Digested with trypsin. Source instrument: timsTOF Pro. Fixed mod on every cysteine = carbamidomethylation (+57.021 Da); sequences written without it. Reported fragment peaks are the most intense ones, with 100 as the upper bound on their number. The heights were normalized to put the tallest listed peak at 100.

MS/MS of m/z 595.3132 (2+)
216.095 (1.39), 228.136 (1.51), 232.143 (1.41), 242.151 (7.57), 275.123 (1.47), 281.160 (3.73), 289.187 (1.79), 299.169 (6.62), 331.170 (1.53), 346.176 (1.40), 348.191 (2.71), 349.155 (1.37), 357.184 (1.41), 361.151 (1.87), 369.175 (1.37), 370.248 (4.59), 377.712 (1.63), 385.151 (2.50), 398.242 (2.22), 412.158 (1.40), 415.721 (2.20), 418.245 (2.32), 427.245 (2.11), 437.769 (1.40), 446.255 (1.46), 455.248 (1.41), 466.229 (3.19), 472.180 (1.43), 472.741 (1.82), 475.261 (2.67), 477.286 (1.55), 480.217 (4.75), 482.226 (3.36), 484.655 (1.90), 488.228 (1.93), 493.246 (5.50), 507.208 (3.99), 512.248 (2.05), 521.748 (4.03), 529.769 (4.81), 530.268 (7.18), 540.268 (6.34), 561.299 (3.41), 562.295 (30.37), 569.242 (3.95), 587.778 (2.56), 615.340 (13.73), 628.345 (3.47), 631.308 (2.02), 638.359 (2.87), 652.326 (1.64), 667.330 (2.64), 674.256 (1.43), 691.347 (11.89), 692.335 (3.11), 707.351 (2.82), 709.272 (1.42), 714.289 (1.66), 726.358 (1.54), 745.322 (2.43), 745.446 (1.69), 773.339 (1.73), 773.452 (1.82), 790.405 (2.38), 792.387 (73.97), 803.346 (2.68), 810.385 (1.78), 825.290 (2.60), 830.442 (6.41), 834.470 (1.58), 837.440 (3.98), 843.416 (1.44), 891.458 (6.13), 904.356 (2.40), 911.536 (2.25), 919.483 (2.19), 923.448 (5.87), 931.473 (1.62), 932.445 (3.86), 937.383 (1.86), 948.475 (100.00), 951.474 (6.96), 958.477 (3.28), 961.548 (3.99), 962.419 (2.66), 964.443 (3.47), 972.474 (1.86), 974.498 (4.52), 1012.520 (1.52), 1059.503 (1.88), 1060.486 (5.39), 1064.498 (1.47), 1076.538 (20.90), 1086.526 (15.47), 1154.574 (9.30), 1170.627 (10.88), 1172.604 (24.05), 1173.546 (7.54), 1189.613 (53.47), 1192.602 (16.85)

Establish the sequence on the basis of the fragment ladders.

Precursor m/z 595.3132 at 2+ works out to 1188.612 Da neutral mass.

From a start of water plus a proton (19.018), the y ions read from the C-terminal end:
y? 418.245: +399.227 = a stretch that the mass alone does not identify
y? 475.261: +57.016 = G
y? 562.295: +87.034 = S
y? 691.347: +129.052 = E
y? 792.387: +101.040 = T
y? 891.458: +99.071 = V
y? 948.475: +57.017 = G
y? 1076.538: +128.063 = Q
Remainder from the last y ion to MH+: 113.08 = L/I

For the b series, read from the N-terminus and start from a proton (1.007):
b2 242.151: +241.144 = a gap that fits L/I + Q (order open)
b3 299.169: +57.018 = G
b4 398.242: +99.073 = V

These singly charged ions give only part of the sequence: LQGVTESG[399.227]. Read L as L or I.

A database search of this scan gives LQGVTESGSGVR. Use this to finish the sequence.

SGVR weighs 399.223, for the gap of 399.227.
The peptide's calculated mass is 1188.610 Da.

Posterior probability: 99%
Assigned peaks:
418.25,y4
475.26,y5
562.30,y6
691.35,y7
346.18,y7++
792.39,y8
891.46,y9
948.48,y10
1076.54,y11
242.15,b2
299.17,b3
398.24,b4
466.23,y10-NH3++
1059.50,y11-NH3
529.77,y11-H2O++
281.16,b3-H2O
370.25,a4